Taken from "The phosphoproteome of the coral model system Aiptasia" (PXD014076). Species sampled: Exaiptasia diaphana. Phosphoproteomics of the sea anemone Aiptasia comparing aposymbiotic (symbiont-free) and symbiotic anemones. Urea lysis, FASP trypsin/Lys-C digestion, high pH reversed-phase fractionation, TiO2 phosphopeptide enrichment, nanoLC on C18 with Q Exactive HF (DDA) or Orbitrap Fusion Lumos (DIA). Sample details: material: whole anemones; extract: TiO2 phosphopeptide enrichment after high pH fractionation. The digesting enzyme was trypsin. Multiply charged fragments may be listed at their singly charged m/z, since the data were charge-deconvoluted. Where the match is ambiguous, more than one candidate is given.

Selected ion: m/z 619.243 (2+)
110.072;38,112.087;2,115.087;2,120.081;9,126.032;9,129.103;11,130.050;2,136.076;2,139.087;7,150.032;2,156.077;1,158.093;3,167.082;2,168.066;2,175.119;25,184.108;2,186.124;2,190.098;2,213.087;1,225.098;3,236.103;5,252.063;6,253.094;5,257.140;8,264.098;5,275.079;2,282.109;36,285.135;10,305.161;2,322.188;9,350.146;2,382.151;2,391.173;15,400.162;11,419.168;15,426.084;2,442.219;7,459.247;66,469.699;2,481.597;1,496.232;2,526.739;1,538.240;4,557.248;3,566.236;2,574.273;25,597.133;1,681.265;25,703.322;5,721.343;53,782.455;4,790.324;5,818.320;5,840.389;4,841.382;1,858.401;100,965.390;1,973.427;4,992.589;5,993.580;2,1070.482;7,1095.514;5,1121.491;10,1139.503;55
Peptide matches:
  S[Phospho]PDHFDHFR, probability 0.99
Modifications: phosphorylation on S1
Molecular formula: C52H69N16O18P
Matched intensity: 73%
Backbone bonds with an ion: 8 of 8
From protein: CWF21 domain-containing protein (A0A913WSW5)
Peak annotations: 175.12 (y1) | 322.19 (y2) | 459.25 (y3) | 574.27 (y4) | 721.34 (y5) | 858.40 (y6) | 973.43 (y7) | 1070.48 (y8) | 158.09 (y1-NH3) | 305.16 (y2-NH3) | 442.22 (y3-NH3) | 557.25 (y4-NH3) | 840.39 (y6-H2O) | 841.38 (y6-NH3) | 526.74 (y8-H2O++) | 167.08 (b2-H3PO4) | 282.11 (b3-H3PO4) | 419.17 (b4-H3PO4) | 566.24 (b5-H3PO4) | 681.27 (b6-H3PO4) | 818.32 (b7-H3PO4) | 965.39 (b8-H3PO4) | 213.09 (internal PD) | 225.10 (internal DH-CO) | 253.09 (internal DH) | 257.14 (internal HF-CO) | 285.14 (internal HF) | 350.15 (internal PDH) | 400.16 (internal DHF) | 110.07 (imm. H) | 112.09 (imm. R-NH3) | 120.08 (imm. F)